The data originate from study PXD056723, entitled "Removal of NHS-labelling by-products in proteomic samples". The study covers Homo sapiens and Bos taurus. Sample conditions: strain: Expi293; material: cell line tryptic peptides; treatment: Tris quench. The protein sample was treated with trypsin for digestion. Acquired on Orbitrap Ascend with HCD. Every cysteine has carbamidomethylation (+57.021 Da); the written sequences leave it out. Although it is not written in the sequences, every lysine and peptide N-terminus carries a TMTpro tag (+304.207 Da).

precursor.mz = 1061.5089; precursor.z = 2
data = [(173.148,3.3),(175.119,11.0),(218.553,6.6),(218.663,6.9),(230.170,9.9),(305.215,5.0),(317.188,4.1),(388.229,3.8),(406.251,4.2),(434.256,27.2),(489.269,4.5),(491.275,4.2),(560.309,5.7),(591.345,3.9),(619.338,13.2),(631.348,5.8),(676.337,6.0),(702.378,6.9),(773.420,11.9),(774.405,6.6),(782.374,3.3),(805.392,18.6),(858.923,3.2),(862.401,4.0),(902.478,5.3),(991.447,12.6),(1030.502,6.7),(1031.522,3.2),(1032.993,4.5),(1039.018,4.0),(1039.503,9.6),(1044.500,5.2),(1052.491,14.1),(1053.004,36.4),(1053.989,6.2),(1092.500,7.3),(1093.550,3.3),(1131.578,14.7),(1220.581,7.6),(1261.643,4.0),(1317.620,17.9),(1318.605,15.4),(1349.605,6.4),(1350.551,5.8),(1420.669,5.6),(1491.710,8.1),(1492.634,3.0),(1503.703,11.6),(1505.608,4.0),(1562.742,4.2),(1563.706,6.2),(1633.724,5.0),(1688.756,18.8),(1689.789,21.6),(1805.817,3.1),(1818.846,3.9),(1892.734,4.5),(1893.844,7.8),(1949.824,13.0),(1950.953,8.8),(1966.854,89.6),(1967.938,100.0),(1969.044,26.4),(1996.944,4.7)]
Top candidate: EGQGEGETQEAAAATAAAR (almost certain, 99%)
PTMs: only the fixed ones; Calculated monoisotopic mass: 2121.0259 Da; Explained intensity: 44%; Protein: Epiplakin (EPPK1, P58107)
Peak labels: 175.119 (y1); 305.215 (whole tag); 317.188 (y3); 388.229 (y4); 434.256 (b1); 489.269 (y5); 491.275 (b2); 560.309 (y6); 591.345 (a3); 619.338 (b3); 631.348 (y7); 702.378 (y8); 773.420 (y9); 805.392 (b5); 862.401 (b6); 902.478 (y10); 991.447 (b7); 1030.502 (y11); 1052.491 (precursor-H2O^2+); 1053.004 (precursor-NH3^2+); 1092.500 (b8); 1131.578 (y12); 1220.581 (b9); 1317.620 (y14); 1349.605 (b10); 1420.669 (b11); 1491.710 (b12); 1503.703 (y16); 1562.742 (b13); 1633.724 (b14); 1688.756 (y18); 1805.817 (b16)